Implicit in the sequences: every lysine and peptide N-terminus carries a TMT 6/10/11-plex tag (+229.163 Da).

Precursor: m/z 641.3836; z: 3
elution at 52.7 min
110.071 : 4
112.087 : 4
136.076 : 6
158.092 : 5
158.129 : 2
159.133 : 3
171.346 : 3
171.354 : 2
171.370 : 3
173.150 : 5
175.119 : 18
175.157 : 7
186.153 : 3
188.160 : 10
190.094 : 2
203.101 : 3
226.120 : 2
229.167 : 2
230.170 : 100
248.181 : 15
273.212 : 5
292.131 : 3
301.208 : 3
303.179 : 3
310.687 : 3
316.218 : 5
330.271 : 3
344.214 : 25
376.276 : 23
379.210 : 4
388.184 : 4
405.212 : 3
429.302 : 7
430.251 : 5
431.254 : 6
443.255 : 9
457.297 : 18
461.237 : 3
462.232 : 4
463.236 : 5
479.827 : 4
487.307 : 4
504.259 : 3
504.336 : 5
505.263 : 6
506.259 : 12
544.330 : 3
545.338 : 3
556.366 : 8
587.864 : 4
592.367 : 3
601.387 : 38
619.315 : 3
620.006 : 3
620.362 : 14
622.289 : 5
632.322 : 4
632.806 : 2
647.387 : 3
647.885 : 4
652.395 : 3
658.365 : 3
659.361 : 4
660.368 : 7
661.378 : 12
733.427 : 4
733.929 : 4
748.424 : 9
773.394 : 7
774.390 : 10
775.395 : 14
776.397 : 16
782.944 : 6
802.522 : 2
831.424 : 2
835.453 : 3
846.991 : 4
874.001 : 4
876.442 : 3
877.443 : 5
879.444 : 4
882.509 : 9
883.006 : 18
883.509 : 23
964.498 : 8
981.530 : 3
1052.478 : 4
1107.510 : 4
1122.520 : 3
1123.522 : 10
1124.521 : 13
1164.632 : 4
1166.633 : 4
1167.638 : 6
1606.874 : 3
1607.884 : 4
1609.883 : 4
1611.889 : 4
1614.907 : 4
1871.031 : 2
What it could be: {"NLYQSEKPQK": 0.99}
Molecular formula: C78[13C]12H147N18[15N]3O24; Mass error: +2.5 ppm; Bond coverage: 9 of 9; Order not shown by the fragments: none
Fragment assignments: {"y1 +K": 376.276, "y2 +Q": 504.336, "y3 +P": 601.387, "y4^2 +K": 479.827, "y6^2 +SE": 587.864, "y8^2 +YQ": 733.427, "b1 +N": 344.214, "b2 +L": 457.297, "b3 +Y": 620.362, "b4 +Q": 748.424, "b5 +S": 835.453, "b6 +E": 964.498, "b7^2 +K": 661.378, "y2-NH3": 487.307, "a1": 316.218, "a2": 429.302, "a3": 592.367, "internal LYQ": 405.212, "imm. Y": 136.076, "cleaved tag": 230.170, "y8^2 13C": 733.929}

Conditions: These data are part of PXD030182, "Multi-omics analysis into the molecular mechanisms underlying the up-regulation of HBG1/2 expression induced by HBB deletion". The analysed material came from Homo sapiens. The sample: strain: HUDEP2; material: cells; mixed conditions: wild type and HBB knockout. Proteolytic enzyme: trypsin. Fragment spectra were generated by HCD and measured on LTQ Orbitrap.